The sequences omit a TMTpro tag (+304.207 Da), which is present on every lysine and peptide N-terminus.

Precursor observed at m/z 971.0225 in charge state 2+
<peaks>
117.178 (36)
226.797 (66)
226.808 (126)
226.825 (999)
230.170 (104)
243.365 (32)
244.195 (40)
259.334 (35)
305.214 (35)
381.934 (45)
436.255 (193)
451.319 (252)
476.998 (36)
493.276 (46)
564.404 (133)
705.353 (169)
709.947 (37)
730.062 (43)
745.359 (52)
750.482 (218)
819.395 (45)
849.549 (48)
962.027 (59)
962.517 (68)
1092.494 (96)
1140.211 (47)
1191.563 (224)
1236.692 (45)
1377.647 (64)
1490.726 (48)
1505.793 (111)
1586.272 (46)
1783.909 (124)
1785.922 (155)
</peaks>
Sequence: MGPDNGSEVWLK, high
Error: -0.9 ppm; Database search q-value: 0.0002; Residues whose order the peaks leave open: P3-D4, G6-E8
Identified fragments: 451.319 y1+, 564.404 y2+, 750.482 y3+, 849.549 y4+, 1236.692 y8+, 1505.793 y11+, 436.255 b1+, 493.276 b2+, 705.353 b4+, 819.395 b5+, 1092.494 b8+, 1191.563 b9+, 1377.647 b10+, 1490.726 b11+, 962.517 precursor-NH3++, 305.214 intact tag

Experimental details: Digestion protease: trypsin. Recorded on Orbitrap Fusion Lumos.